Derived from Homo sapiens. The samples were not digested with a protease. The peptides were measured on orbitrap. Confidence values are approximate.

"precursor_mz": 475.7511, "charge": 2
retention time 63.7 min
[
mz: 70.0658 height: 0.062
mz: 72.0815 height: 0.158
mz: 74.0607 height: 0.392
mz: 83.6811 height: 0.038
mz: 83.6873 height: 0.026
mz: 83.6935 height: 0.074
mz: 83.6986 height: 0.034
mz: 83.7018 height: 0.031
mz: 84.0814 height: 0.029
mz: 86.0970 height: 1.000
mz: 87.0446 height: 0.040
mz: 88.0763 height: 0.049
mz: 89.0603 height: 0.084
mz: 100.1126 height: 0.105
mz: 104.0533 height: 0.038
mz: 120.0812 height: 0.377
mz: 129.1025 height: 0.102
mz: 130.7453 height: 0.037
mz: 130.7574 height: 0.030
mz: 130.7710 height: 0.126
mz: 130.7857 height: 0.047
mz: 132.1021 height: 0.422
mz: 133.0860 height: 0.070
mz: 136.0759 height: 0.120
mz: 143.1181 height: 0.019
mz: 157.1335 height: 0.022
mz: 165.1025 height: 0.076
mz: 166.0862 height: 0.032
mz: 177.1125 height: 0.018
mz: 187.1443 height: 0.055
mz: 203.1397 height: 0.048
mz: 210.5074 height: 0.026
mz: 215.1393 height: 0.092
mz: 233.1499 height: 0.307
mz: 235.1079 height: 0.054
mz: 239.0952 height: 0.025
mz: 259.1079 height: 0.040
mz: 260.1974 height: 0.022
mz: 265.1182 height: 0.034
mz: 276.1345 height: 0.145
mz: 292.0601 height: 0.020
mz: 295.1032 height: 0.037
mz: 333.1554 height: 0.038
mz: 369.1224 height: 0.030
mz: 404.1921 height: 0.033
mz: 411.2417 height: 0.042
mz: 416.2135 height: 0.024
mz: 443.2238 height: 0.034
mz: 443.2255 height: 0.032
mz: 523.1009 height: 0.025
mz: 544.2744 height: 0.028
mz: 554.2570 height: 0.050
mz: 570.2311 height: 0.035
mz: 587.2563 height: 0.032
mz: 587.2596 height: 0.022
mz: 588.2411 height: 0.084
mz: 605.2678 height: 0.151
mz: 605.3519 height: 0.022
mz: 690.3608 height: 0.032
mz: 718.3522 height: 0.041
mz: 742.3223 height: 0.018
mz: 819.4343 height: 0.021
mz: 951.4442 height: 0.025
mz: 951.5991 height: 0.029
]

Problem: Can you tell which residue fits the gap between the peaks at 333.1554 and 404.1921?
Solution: Peak-to-peak difference 71.0367; matches alanine (A), residue mass 71.0371.

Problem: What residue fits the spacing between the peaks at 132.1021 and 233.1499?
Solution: gap=101.0478; residue=threonine (T); residue mass=101.0477

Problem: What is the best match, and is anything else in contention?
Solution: FQGASNLTL [99%]

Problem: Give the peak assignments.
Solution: {"86.10": "immonium L/I", "132.10": "y1", "74.06": "immonium T", "120.08": "immonium F", "233.15": "y2", "605.27": "b6", "276.13": "b2", "215.14": "y2-H2O", "588.24": "b6-NH3", "718.35": "b7", "259.11": "b2-NH3", "333.16": "b3", "404.19": "b4", "587.26": "b6-H2O", "690.36": "a7", "416.21": "internal SNLT"}

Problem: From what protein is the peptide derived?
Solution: ATP-dependent RNA helicase DDX18 (DDX18, Q9NVP1), residues 27 to 35.